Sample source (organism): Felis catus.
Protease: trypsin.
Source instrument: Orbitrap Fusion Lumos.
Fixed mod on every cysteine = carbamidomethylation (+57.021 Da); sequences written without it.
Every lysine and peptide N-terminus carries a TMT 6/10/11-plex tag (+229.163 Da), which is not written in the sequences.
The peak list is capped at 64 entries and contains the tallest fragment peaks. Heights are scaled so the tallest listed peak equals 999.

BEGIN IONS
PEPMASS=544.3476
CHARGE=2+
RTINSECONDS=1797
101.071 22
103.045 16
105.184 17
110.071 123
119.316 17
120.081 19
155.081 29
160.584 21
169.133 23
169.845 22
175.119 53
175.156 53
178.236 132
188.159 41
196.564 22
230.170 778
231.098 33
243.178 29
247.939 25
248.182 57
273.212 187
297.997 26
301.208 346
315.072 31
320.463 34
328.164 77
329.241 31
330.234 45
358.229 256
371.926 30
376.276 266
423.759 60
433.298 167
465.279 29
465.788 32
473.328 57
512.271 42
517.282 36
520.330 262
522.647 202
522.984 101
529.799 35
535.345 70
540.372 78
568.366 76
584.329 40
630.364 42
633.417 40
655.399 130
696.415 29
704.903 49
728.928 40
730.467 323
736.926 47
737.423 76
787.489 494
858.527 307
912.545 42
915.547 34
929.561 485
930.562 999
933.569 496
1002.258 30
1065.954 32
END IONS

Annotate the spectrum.
y1 376.28, y2 433.30, y3 520.33, y4 633.42, y5 730.47, y6 787.49, b1 301.21, b2 358.23, b4 568.37, b5 655.40, a1 273.21, a2 330.23, a4 540.37, precursor-H2O^2 535.35, intact tag 230.17

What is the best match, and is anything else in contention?
* AGPLSGK - 0.99

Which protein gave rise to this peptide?
Probable ATP-dependent RNA helicase DDX5 (DDX5, A0ABI7ZW51), residues 41 to 47.

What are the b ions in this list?
b1, b2, b4 and b5.